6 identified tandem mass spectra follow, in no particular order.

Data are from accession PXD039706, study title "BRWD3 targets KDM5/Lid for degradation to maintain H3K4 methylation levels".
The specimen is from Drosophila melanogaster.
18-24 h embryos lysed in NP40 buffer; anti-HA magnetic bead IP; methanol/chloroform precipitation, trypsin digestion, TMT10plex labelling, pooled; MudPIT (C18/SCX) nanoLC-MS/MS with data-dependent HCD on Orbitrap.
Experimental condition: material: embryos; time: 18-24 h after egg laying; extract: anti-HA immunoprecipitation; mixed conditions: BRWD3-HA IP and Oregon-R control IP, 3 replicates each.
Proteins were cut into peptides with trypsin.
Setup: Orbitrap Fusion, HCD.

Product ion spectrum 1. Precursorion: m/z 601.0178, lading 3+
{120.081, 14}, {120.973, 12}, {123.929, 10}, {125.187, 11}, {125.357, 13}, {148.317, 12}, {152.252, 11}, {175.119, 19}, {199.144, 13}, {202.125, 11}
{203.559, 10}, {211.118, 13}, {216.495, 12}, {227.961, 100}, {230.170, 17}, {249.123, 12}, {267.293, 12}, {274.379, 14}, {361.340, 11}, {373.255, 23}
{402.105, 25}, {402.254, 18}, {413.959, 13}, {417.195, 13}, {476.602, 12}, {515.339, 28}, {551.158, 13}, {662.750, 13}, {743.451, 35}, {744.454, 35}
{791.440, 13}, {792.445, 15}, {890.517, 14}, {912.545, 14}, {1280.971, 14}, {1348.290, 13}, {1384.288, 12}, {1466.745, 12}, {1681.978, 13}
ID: (tmt)-TALLDPAVNLLFER
Probability correct: 90%
PTMs: a TMT 6/10/11-plex tag on the N-terminus
Elemental formula: C80[13C]4H138N19[15N]O23
Intensity explained: 23%
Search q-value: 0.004
Identified fragments: y1+ at 175.119; y6+ at 791.440; y7+ at 890.517; b2+ at 402.254; b3+ at 515.339; b5+ at 743.451; Imm-F at 120.081; cleaved tag at 230.170

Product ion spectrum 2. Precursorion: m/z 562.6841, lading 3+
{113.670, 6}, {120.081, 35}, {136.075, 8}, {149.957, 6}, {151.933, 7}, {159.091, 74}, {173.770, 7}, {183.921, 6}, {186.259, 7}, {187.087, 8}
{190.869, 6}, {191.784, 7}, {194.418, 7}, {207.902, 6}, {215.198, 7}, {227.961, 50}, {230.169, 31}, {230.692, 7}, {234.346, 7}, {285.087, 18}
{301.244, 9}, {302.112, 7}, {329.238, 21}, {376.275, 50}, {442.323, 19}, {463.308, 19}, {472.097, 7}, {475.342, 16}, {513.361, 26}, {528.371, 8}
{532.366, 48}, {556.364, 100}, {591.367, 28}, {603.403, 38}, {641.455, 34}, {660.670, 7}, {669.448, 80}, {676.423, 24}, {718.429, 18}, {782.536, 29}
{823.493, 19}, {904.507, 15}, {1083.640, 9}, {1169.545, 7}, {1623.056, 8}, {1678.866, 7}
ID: (tmt)-VLNLLWDAGVK(tmt)
Probability correct: 99%
PTMs: a TMT 6/10/11-plex tag on the N-terminus and a TMT 6/10/11-plex tag on K11
Elemental formula: C74[13C]8H134N16[15N]2O19
Intensity explained: 63%
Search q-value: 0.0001
Identified fragments: y1+ at 376.275; y2+ at 475.342; y3+ at 532.366; y4+ at 603.403; y5+ at 718.429; y6+ at 904.507; b1+ at 329.238; b2+ at 442.323; b3+ at 556.364; b4+ at 669.448; b5+ at 782.536; b7+ at 1083.640; a1+ at 301.244; a3+ at 528.371; a4+ at 641.455; internal-WD at 302.112; Imm-W at 159.091; cleaved tag at 230.169

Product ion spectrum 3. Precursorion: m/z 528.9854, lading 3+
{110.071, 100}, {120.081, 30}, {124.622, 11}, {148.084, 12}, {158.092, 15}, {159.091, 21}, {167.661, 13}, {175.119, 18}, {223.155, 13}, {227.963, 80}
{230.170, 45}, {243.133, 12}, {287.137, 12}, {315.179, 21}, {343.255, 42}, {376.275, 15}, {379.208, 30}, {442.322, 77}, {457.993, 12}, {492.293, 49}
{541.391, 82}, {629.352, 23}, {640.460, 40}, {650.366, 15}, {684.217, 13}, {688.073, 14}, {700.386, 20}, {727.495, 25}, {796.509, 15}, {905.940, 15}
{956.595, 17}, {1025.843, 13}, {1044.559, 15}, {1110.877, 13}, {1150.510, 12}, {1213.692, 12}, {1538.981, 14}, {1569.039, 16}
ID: (tmt)-IVVVSSAAHLFGR
Probability correct: 99%
PTMs: a TMT 6/10/11-plex tag on the N-terminus
Elemental formula: C70[13C]4H122N19[15N]O18
Intensity explained: 66%
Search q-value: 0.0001
Identified fragments: y1+ at 175.119; y3+ at 379.208; y4+ at 492.293; y5+ at 629.352; y5++ at 315.179; y6+ at 700.386; y10+ at 1044.559; b1+ at 343.255; b2+ at 442.322; b3+ at 541.391; b4+ at 640.460; b5+ at 727.495; b8+ at 956.595; y1-NH3+ at 158.092; b6-H2O+ at 796.509; Imm-H at 110.071; Imm-F at 120.081; cleaved tag at 230.170

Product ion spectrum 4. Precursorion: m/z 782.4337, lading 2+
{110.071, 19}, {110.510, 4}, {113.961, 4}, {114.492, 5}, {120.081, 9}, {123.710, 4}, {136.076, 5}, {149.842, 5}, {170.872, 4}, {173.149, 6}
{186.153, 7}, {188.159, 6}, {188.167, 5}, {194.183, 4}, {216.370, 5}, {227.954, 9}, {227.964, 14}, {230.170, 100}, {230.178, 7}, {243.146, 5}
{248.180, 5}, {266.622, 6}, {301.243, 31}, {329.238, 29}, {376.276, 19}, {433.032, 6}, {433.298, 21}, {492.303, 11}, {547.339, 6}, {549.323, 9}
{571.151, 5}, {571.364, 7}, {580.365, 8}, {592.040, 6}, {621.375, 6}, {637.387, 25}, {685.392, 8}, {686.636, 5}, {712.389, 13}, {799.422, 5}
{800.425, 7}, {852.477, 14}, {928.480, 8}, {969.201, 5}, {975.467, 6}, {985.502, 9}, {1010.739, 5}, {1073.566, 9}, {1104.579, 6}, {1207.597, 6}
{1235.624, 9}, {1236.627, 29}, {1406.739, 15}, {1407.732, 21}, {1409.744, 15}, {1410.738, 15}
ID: (tmt)-VYGYSQGFGK(tmt)
Probability correct: 99%
PTMs: a TMT 6/10/11-plex tag on the N-terminus and a TMT 6/10/11-plex tag on K10
Elemental formula: C68[13C]8H112N14[15N]2O19
Intensity explained: 48%
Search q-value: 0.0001
Identified fragments: y1+ at 376.276; y2+ at 433.298; y3+ at 580.365; y4+ at 637.387; y6+ at 852.477; y9+ at 1235.624; b1+ at 329.238; b2+ at 492.303; b3+ at 549.323; b4+ at 712.389; b5+ at 799.422; a1+ at 301.243; Imm-F at 120.081; Imm-Y at 136.076; cleaved tag at 230.170

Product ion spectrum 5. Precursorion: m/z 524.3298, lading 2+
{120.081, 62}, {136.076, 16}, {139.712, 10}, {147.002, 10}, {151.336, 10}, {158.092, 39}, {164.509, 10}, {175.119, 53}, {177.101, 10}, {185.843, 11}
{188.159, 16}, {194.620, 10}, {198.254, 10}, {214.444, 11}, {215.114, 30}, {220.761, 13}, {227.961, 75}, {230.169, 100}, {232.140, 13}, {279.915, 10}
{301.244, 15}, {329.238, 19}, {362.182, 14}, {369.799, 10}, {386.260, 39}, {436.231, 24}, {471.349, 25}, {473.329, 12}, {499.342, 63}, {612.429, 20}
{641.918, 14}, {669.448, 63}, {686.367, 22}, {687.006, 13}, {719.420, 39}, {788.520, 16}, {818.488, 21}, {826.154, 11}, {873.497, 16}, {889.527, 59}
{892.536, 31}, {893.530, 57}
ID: (tmt)-VGLLGFGR
Probability correct: 99%
PTMs: a TMT 6/10/11-plex tag on the N-terminus
Elemental formula: C46[13C]4H83N12[15N]O11
Intensity explained: 55%
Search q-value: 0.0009
Identified fragments: y1+ at 175.119; y2+ at 232.140; y4+ at 436.231; y7+ at 719.420; b1+ at 329.238; b2+ at 386.260; b3+ at 499.342; b4+ at 612.429; b5+ at 669.448; y1-NH3+ at 158.092; y2-NH3+ at 215.114; y3-NH3+ at 362.182; a1+ at 301.244; a3+ at 471.349; Imm-F at 120.081; cleaved tag at 230.169

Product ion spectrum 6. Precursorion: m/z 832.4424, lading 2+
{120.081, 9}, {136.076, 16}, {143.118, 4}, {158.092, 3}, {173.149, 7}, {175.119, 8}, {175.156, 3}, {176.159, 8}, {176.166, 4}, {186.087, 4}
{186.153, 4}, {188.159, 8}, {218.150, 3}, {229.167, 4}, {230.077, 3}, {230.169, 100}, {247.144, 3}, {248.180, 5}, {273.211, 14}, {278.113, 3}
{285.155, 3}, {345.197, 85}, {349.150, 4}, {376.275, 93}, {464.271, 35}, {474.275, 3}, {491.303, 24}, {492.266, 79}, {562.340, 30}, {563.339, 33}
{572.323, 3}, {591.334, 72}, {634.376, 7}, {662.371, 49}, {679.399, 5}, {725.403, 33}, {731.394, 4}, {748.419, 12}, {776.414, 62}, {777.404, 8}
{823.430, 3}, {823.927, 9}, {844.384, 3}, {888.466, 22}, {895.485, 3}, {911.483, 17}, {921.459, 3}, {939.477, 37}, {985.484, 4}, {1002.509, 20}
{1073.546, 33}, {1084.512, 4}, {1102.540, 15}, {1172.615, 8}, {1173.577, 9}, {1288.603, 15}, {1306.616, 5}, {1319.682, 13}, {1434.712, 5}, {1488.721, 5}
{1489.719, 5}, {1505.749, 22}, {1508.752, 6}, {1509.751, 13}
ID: (tmt)-DFVANYYADK(tmt)
Probability correct: 99%
PTMs: a TMT 6/10/11-plex tag on the N-terminus and a TMT 6/10/11-plex tag on K10
Elemental formula: C72[13C]8H116N14[15N]2O22
Intensity explained: 85%
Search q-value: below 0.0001
Identified fragments: y1+ at 376.275; y2+ at 491.303; y3+ at 562.340; y4+ at 725.403; y5+ at 888.466; y6+ at 1002.509; y7+ at 1073.546; y8+ at 1172.615; y9+ at 1319.682; b1+ at 345.197; b2+ at 492.266; b3+ at 591.334; b4+ at 662.371; b5+ at 776.414; b6+ at 939.477; b7+ at 1102.540; b8+ at 1173.577; b9+ at 1288.603; y2-NH3+ at 474.275; y6-NH3+ at 985.484; b6-H2O+ at 921.459; a2+ at 464.271; a3+ at 563.339; a4+ at 634.376; a5+ at 748.419; a6+ at 911.483; precursor-H2O++ at 823.430; precursor-NH3++ at 823.927; internal-AN-CO at 158.092; internal-AN at 186.087; internal-FV at 247.144; internal-NY at 278.113; internal-VAN at 285.155; internal-ANY at 349.150; Imm-F at 120.081; Imm-Y at 136.076; cleaved tag at 230.169